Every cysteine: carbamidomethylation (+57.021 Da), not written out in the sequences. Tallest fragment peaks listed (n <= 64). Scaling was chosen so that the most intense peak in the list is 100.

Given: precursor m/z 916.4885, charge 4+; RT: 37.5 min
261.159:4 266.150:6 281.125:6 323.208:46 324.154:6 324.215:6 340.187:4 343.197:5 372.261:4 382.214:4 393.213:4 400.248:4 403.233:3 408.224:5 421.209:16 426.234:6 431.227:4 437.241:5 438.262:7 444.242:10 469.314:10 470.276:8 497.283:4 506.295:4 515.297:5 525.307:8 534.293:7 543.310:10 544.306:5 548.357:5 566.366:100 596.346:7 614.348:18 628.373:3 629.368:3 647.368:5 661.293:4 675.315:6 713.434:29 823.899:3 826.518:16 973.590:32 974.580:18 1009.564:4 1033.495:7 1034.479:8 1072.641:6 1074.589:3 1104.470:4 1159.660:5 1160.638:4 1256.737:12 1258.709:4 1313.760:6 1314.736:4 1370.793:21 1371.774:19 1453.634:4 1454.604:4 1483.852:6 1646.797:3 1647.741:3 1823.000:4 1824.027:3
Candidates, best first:
  VDKTVAPSTCSK[Methyl]PTCPPPELLGGPSVFIFPPKPK: 35%
  none of these: 65%
Peak identities:
- 566.37: y5
- 323.21: int(PPK)
- 973.59: y8
- 713.43: y6
- 1370.79: y13
- 614.35: b6
- 421.21: int(PPPE)
- 826.52: y7
- 1256.74: y11
- 469.31: y4
- 444.24: b4
- 543.31: b5
- 525.31: b5-H2O
- 470.28: int(FPPK)
- 534.29: int(PPPEL)
- 596.35: b6-H2O
- 1313.76: y12
- 324.15: int(PPE)
- 1483.85: y14
- 1072.64: y9
- 675.32: int(PSTCSK[Methyl])
- 426.23: b4-H2O
- 343.20: b3
- 437.24: int(PPEL)
- 261.16: int(FI)
- 340.19: int(PEL)
- 431.23: int(PSVF)
- 372.26: y3
- 823.90: b15++
- 1646.80: b15

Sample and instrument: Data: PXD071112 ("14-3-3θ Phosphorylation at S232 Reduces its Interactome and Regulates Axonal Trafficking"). The sample was taken from Mus musculus. Sample conditions: material: cerebral cortex; genotype: 14-3-3θ S232D knock-in; sex: female; time: 3 months of age; extract: anti-14-3-3θ immunoprecipitation. Protein digestion was performed with trypsin. Fragmentation: HCD; instrument: LTQ Orbitrap Velos.